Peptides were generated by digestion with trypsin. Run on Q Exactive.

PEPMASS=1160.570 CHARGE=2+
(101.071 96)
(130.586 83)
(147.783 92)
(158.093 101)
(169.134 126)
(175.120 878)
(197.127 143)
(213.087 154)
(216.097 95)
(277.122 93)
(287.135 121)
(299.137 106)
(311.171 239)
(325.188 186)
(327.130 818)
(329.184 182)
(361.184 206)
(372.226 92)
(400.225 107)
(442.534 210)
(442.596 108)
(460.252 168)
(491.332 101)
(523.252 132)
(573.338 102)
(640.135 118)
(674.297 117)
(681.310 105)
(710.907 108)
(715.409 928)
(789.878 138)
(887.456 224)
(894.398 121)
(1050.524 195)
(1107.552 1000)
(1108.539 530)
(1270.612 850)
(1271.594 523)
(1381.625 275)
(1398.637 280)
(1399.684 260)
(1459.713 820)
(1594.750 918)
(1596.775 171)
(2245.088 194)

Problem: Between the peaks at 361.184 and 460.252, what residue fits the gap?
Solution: Peak-to-peak difference 99.068; matches valine (V), residue mass 99.068.

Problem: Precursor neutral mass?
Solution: The calculation (m/z − 1.00728) × 2 returns 2319.125 Da.

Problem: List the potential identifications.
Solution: ITNAPDNPVQYGYGDAAIVADR (confident)

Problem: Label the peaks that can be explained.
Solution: 175.120 y_1 | 361.184 y_3 | 460.252 y_4 | 573.338 y_5 | 715.409 y_7 | 887.456 y_9 | 1107.552 y_11 | 329.184 b_3 | 400.225 b_4 | 1050.524 b_10 | 1270.612 b_12 | 158.093 y_1-17 | 197.127 b_2-18 | 311.171 b_3-18 | 372.226 a_4 | 213.087 PD internal | 216.097 TN internal | 287.135 TNA internal | 325.188 PVQ internal | 327.130 PDN internal | 523.252 PDNPV internal | 101.071 Q immonium